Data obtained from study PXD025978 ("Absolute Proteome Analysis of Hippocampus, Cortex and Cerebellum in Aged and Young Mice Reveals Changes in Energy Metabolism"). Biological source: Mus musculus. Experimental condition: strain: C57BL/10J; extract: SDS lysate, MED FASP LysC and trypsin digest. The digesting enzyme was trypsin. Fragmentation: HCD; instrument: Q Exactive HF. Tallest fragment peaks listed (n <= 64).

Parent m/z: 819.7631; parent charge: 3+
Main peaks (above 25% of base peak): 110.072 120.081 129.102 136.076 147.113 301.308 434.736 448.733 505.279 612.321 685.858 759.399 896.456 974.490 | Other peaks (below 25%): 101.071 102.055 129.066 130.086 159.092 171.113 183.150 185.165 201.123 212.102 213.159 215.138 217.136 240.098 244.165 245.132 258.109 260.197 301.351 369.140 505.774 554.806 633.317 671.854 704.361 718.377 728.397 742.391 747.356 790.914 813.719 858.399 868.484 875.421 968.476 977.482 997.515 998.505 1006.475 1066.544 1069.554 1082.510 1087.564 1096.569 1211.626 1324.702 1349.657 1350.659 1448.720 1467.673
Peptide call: SVDRTSLHIVDFLVQNSGNLDK (99%)
Modifications: none
Elemental formula: C106H173N31O36
Calculated mass: 2456.2660 Da
Mass error: +0.6 ppm
Share of listed intensity explained: 60%
Bonds covered: 11 of 21
Measured neutral mass: 2456.267 Da
Residues the ladder does not order: S1-L7, S17-D21
Ion assignments: 101.071 = imm(Q) | 110.072 = imm(H) | 120.081 = imm(F) | 129.102 = y1-H2O | 130.086 = y1-NH3 | 147.113 = y1 | 185.165 = internal IV-CO | 201.123 = internal SL | 213.159 = internal IV | 448.733 = b8++ | 505.279 = b9++ | 554.806 = b10++ | 612.321 = b11++ | 633.317 = y6 | 685.858 = b12++ | 742.391 = b13++ | 747.356 = y7 | 759.399 = b7 | 858.399 = y8-NH3 | 875.421 = y8 | 896.456 = b8 | 974.490 = y9 | 1069.554 = y10-H2O | 1087.564 = y10 | 1349.657 = y12 | 1350.659 = y12 13C | 1448.720 = y13